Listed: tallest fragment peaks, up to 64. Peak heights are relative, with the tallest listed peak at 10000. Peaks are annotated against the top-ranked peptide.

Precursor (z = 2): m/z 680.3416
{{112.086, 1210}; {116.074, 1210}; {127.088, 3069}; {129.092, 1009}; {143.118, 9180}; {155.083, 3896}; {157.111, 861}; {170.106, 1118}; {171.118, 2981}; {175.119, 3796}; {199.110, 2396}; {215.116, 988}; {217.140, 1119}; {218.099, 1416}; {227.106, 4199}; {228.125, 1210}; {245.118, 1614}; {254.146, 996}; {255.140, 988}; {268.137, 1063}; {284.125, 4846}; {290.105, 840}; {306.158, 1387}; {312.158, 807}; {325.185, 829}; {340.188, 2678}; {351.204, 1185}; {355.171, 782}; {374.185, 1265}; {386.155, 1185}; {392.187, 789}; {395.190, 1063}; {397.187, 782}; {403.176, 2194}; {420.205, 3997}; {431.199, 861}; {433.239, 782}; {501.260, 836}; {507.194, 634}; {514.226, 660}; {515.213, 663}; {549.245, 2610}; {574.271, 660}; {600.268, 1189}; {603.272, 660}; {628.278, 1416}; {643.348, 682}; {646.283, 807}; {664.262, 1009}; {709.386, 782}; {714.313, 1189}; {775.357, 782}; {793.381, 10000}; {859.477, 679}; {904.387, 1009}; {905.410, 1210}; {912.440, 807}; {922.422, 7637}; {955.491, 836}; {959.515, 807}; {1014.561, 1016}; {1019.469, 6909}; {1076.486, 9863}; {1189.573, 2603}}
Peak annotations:
- y1, 175.119
- y2, 306.158
- y3, 420.205
- y4, 549.245
- y6, 793.381
- y6++, 397.187
- y7, 922.422
- y8, 1019.469
- y9, 1076.486
- y10, 1189.573
- y3-NH3, 403.176
- y6-H2O, 775.357
- y7-H2O, 904.387
- a2, 143.118
- GP-CO internal, 127.088
- GP internal, 155.083
- GPE internal, 284.125
- PEL internal, 340.188
- PELME internal, 600.268
- PELMEN internal, 714.313
- R-NH3 immonium, 112.086
Putative IDs:
1. GILGPELMENMR: confident, 99%
Modified residues: none | Precursor error: +0.0 ppm | Backbone bonds with an ion: 9 of 11 | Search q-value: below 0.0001 | Measured neutral mass: 1358.669 Da | Residues the ladder does not order: G1-I2, L7-M8

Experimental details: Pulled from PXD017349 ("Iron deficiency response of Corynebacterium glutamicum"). Organism of origin: Corynebacterium glutamicum ATCC 13032. Sample conditions: strain: ATCC 13032; genotype: wild type; material: cells; medium: glucose minimal medium; time: late exponential phase; treatment: regular iron; dose: 36 µM iron. The protease here was trypsin. The instrument in this experiment was TripleTOF 6600.